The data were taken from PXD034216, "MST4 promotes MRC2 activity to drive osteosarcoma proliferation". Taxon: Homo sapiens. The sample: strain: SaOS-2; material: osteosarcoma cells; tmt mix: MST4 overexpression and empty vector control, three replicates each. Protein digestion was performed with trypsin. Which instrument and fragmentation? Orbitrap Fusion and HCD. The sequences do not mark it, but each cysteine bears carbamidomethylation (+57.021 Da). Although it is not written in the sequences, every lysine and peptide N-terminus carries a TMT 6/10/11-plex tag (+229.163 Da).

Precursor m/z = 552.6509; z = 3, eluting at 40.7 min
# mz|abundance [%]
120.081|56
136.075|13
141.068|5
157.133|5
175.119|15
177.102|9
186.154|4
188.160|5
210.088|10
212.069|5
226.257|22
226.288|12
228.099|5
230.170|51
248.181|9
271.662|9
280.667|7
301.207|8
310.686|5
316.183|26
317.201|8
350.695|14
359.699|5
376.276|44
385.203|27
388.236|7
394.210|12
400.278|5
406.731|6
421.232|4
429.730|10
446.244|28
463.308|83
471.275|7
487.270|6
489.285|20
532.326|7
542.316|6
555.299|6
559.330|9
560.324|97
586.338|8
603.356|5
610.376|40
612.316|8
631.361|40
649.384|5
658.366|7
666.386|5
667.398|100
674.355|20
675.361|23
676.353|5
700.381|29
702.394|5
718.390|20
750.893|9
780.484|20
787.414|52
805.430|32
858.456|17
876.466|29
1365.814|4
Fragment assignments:
667.40: y4
560.32: b4
463.31: y2
120.08: imm(F)
787.41: b7-H2O
230.17: intact tag
376.28: y1
610.38: y3
631.36: b5
805.43: b7
700.38: b6-H2O
876.47: b8
489.29: b3
780.48: y5
718.39: b6
858.46: b8-H2O
301.21: b1
532.33: a4
471.28: b3-H2O
388.24: b2
542.32: b4-H2O
649.38: y4-H2O
Hits:
1) ASTAASSALGFSK | 0.99
Precursor mass error: +0.8 ppm
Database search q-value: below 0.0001
From protein: Histone-lysine N-methyltransferase NSD2 (NSD2, O96028)
Protein positions: 603-615
Measured neutral mass: 1654.931 Da
Order not shown by the fragments: none